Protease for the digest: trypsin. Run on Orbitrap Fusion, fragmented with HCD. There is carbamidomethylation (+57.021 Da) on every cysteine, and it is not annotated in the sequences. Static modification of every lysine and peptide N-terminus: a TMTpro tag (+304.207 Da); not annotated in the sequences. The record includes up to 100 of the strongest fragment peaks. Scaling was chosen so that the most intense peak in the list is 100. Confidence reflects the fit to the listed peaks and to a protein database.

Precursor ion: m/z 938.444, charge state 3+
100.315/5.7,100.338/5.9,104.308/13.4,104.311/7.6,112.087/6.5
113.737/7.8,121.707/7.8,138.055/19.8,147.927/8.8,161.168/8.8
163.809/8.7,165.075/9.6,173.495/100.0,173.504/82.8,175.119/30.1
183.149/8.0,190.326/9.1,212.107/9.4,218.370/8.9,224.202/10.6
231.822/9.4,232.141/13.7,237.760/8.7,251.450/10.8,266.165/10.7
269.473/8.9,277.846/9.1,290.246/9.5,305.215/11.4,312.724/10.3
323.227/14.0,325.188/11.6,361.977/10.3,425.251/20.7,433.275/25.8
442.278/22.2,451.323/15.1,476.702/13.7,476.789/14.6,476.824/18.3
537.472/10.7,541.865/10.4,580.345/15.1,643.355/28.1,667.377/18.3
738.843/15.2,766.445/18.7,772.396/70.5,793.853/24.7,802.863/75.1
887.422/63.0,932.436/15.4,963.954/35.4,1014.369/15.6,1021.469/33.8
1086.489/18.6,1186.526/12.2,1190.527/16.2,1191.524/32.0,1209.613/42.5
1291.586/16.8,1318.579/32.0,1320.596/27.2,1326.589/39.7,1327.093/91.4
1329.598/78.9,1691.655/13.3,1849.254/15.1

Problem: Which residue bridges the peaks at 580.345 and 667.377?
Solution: The difference is 87.032, which corresponds to serine (S), residue mass 87.032.

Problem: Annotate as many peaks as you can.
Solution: 175.119: y1; 232.141: y2; 442.278: y4; 643.355: y6; 772.396: y7; 887.422: y8; 1190.527: y11; 802.863: y14(2+); 433.275: b1; 580.345: b2; 667.377: b3; 766.445: b4; 1209.613: b8; 963.954: b14(2+); 1021.469: b15(2+); 1186.526: b18(2+); 1291.586: b20(2+); 425.251: y4-17; 793.853: y14-18(2+); 932.436: precursor-18(3+); 325.188: internal-NPL; 112.087: imm R-17; 305.215: cleaved tag

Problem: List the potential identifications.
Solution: QFSVQAEDERESTDDESNPLGR (0.99)

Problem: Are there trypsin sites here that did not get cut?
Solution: No cut occurred after R10, so the count is 1.

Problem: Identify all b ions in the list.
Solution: b1, b2, b3, b4, b8, b14, b15, b18 and b20.

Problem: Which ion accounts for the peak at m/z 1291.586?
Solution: m/z 1291.586 represents b20(2+), namely the first 20 residues (QFSVQAEDERESTDDESNPL), charge 2+.

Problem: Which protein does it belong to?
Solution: E3 ubiquitin-protein ligase TRIP12 (Trip12, G5E870), residues 1398 to 1419.